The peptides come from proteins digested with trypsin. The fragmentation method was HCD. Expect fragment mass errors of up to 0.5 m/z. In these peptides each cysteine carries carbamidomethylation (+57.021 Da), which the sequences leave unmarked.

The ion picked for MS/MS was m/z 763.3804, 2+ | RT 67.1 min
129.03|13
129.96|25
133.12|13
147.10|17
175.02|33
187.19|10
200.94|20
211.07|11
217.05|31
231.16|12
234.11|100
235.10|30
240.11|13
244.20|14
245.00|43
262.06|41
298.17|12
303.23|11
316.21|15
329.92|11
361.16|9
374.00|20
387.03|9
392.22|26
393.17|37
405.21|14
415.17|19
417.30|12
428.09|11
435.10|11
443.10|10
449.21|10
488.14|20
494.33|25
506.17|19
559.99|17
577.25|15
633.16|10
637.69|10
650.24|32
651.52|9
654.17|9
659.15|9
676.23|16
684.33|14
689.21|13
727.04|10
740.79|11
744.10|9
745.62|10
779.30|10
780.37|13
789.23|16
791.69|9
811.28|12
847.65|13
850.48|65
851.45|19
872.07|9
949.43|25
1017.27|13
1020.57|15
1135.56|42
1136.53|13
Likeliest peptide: NFDEAVAEGVTFVK, 70%; else NFEDAVAEGVTFVK, 20%
Observed mass: 1524.746 Da
Peak identities (top candidate):
ion	m/z
y1	147.10
y3	393.17
y4	494.33
y6	650.24
y7	779.30
y8	850.48
y9	949.43
y10	1020.57
b2	262.06
b4	506.17
b5	577.25
b6	676.23
y1-H2O	129.03
b2-NH3	245.00
b4-H2O	488.14
b6-NH3	659.15
a2	234.11
y8 isotope	851.45